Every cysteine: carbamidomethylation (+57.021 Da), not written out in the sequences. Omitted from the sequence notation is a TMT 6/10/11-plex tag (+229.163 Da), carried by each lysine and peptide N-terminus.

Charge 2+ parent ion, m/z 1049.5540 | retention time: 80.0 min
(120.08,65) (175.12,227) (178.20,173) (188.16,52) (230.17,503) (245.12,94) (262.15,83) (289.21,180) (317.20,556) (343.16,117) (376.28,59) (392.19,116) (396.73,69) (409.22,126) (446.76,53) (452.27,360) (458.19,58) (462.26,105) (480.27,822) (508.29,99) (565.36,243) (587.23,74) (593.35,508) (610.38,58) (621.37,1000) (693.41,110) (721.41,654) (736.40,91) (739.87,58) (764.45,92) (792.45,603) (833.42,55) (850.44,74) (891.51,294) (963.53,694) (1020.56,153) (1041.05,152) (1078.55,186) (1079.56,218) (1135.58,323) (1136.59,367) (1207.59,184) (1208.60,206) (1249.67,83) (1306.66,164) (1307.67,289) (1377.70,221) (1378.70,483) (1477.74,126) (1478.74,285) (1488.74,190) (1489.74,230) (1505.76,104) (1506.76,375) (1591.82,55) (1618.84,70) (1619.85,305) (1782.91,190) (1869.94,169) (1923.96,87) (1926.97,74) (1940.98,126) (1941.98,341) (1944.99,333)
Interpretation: SYIQAVEDLNDLVFSR
Certainty: 99%
Molecular formula: C91[13C]4H149N22[15N]O30 | Share of listed intensity explained: 74% | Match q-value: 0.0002 | Source protein: Cytochrome P450 4A12A (Cyp4a12a, Q91WL5) | Taxon: Mus musculus
Peak assignments:
(120.08,65) [immonium F] (175.12,227) [y1] (178.20,173) [?] (188.16,52) [?] (230.17,503) [intact tag] (245.12,94) [y2-NH3] (262.15,83) [y2] (289.21,180) [a1] (317.20,556) [b1] (343.16,117) [internal DLN] (376.28,59) [?] (392.19,116) [y3-NH3] (396.73,69) [?] (409.22,126) [y3] (446.76,53) [?] (452.27,360) [a2] (458.19,58) [internal DLND] (462.26,105) [b2-H2O] (480.27,822) [b2] (508.29,99) [y4] (565.36,243) [a3] (587.23,74) [?] (593.35,508) [b3] (610.38,58) [?] (621.37,1000) [y5] (693.41,110) [a4] (721.41,654) [b4] (736.40,91) [y6] (739.87,58) [?] (764.45,92) [a5] (792.45,603) [b5] (833.42,55) [y7-NH3] (850.44,74) [y7] (891.51,294) [b6] (963.53,694) [y8] (1020.56,153) [b7] (1041.05,152) [precursor-NH3^2] (1078.55,186) [y9] (1079.56,218) [y9 iso1] (1135.58,323) [b8] (1136.59,367) [b8 iso1] (1207.59,184) [y10] (1208.60,206) [y10 iso1] (1249.67,83) [?] (1306.66,164) [y11] (1307.67,289) [?] (1377.70,221) [y12] (1378.70,483) [?] (1477.74,126) [b11] (1478.74,285) [?] (1488.74,190) [y13-NH3] (1489.74,230) [y13-NH3 iso1] (1505.76,104) [y13] (1506.76,375) [?] (1591.82,55) [?] (1618.84,70) [y14] (1619.85,305) [?] (1782.91,190) [?] (1869.94,169) [?] (1923.96,87) [?] (1926.97,74) [?] (1940.98,126) [?] (1941.98,341) [?] (1944.99,333) [?]

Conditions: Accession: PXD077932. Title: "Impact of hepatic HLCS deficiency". Sample: Mus musculus. The sample: run type: fraction series; material: liver; genotype: Hlcs floxed; time: 24 h fasted; tmt mix: eGFP-injected control and iCre-injected Hlcs liver knockout; fraction: 7. Proteins were digested with trypsin. Measured on Orbitrap Fusion Lumos (HCD).